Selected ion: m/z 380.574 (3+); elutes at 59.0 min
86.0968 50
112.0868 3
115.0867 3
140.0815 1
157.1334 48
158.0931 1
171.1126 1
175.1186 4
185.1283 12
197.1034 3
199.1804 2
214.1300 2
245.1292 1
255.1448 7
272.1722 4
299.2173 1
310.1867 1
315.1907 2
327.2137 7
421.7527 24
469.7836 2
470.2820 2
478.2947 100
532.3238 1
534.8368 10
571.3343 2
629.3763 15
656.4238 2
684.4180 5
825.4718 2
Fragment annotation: 175.12 y1 +R, 272.17 y2 +P, 532.32 y4 +FL, 629.38 y5 +P, 315.19 y5^2, 421.75 y7^2 +GR, 478.29 y8^2 +L, 534.84 y9^2 +L, 185.13 b2 +AL, 158.09 y1-NH3, 255.14 y2-NH3, 825.47 y7-NH3, 469.78 y8-NH3^2, 157.13 a2, 171.11 internal LG, 214.13 internal GR, 245.13 internal PF, 327.21 internal LGR, 86.10 immonium L/I, 112.09 immonium R-NH3, 470.28 y8-NH3^2 iso1
ID: ALLGRPFLPR
Posterior probability: 0.99
Other possibilities: none close
Modifications: none; Monoisotopic mass: 1138.6975 Da; Bond coverage: 7 of 9; Precursor neutral mass: 1138.700 Da

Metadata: The sample originates from Homo sapiens. The digest was prepared with trypsin. MS/MS fragmentation: HCD.